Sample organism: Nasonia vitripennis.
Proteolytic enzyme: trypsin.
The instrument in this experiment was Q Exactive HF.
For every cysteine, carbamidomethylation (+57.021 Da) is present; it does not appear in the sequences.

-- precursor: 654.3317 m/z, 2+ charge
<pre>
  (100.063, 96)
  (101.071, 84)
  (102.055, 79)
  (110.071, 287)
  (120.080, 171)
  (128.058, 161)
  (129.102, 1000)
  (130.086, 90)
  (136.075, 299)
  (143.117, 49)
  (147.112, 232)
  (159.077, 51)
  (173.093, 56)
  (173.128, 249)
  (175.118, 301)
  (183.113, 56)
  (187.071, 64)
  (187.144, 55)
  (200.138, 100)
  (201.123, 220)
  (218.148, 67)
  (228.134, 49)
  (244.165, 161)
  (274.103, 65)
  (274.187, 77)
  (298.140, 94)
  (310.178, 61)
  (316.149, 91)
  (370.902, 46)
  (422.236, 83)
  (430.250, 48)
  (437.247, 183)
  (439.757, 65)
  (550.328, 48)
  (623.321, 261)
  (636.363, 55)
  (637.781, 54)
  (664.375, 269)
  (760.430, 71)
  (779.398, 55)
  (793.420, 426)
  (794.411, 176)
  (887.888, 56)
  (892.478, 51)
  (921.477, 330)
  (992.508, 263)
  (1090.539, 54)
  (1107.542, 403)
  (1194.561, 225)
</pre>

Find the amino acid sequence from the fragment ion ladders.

The precursor at m/z 654.3317 with charge 2+ has a neutral mass of 1306.649 Da.

From the C-terminus, the y series, with water plus one proton (19.018) as its origin:
y1 175.118: +156.100 = R
y2 274.187: +99.069 = V
y3 437.247: +163.060 = Y
y4 550.328: +113.081 = L/I
y5 664.375: +114.047 = N
y6 793.420: +129.045 = E
y7 921.477: +128.057 = Q
y8 992.508: +71.031 = A
y9 1107.542: +115.034 = D
y10 1194.561: +87.019 = S
MH+ exceeds the last y ion by 113.10, corresponding to L/I

b series read N-terminus first; origin at a proton (1.007):
b2 201.123: +200.116 = a mass that would fit L/I + S, or T + V
b3 316.149: +115.026 = D

Peptide match LSDAQENLYVR; calc. mass 1306.652 Da. The steps do not tell L from I, so the letters chosen there are not shown by the ladders.

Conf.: very strong, 99%
Explained peaks: 101.071 imm(Q), 102.055 imm(E), 136.075 imm(Y), 159.077 int. DA-CO, 173.128 a2, 175.118 y1, 183.113 b2-H2O, 187.071 int. DA, 200.138 int. NL-CO, 201.123 b2, 228.134 int. NL, 274.103 int. SDA, 274.187 y2, 298.140 b3-H2O, 316.149 b3, 437.247 y3, 550.328 y4, 664.375 y5, 793.420 y6, 921.477 y7, 992.508 y8, 1107.542 y9, 1194.561 y10